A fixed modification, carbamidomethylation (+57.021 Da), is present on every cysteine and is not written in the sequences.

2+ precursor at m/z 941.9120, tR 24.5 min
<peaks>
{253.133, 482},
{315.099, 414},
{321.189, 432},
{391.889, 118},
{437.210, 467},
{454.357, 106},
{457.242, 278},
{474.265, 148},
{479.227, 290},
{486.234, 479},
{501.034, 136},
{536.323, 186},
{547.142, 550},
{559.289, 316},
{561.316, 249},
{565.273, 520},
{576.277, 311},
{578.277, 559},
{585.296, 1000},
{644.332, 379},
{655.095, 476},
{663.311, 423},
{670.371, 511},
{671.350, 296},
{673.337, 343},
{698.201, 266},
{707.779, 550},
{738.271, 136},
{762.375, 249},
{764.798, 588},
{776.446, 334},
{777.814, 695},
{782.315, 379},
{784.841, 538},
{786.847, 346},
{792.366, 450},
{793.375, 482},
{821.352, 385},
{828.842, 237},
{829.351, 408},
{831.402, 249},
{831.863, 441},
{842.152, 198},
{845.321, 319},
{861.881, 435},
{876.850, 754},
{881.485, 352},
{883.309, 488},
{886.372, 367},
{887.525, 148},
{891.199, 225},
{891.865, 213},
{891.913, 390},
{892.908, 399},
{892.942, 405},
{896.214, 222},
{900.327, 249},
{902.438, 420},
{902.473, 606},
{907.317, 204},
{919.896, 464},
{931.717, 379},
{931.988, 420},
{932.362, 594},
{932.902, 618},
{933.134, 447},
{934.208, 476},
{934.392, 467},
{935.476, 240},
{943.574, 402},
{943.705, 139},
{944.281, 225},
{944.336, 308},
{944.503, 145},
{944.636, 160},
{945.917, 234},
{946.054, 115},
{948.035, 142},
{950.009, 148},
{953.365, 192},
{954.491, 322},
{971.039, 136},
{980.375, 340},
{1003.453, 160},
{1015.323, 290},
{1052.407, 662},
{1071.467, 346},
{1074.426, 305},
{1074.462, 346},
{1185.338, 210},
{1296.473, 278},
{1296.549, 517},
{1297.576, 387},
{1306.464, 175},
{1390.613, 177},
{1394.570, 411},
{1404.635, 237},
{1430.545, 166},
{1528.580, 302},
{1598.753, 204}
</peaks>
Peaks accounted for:
y5 576.277
b6-NH3 792.366
y8 831.402
y14-NH3 2+ 876.850
p-H3PO4 2+ 892.908
p-H2O 2+ 932.902
b7 1052.407
y9 1074.426
b11 1394.570
y11 1430.545
Best hit: LNKPY[Phospho]IY[Phospho]GPTSQGER (fairly high)
Formula: C77H121N21O30P2 | Theoretical neutral mass: 1881.8063 Da | Mass error: +1.6 ppm | Intensity explained: 12% | Bond coverage: 5 of 14 | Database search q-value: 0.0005 | Protein match: General transcription and DNA repair factor IIH helicase/translocase subunit XPB (ERCC3, P19447) | Organism: Homo sapiens

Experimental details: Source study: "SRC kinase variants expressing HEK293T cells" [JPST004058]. The sample was sourced from Homo sapiens. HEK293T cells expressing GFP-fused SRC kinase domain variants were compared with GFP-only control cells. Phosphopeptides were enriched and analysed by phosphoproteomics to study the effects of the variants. Experimental condition: strain: HEK293T; material: cell lysate; extract: TiO2 phosphopeptide enrichment. The digestion used trypsin.